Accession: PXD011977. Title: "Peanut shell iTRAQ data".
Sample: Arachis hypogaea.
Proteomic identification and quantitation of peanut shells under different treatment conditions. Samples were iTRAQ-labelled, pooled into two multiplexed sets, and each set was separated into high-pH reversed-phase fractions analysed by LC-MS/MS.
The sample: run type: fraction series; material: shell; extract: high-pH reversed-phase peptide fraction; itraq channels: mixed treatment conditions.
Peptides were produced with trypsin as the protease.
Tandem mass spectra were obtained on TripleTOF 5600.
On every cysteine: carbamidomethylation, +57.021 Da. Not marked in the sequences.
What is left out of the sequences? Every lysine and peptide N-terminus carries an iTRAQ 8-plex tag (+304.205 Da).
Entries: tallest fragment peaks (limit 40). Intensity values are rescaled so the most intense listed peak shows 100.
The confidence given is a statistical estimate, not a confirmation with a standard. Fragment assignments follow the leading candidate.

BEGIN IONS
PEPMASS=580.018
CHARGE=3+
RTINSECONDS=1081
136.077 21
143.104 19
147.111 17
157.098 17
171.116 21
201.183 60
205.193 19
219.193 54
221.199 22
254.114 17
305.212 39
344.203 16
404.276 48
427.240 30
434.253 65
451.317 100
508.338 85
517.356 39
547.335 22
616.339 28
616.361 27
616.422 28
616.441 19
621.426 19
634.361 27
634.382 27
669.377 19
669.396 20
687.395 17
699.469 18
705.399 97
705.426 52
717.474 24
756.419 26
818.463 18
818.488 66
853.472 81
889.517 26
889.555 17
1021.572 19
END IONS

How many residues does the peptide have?
It contains 11 residues.

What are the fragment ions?
451.317 is y1 | 508.338 is y2 | 621.426 is y3 | 1021.572 is y7 | 404.276 is b1 | 517.356 is b2 | 616.441 is b3 | 717.474 is b4 | 699.469 is b4-H2O | 305.212 is cleaved tag

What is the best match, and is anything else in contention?
VLVTPTSDLGK, 0.99

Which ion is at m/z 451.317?
The peak at m/z 451.317 belongs to y1, i.e. the last residue (K), charge 1+.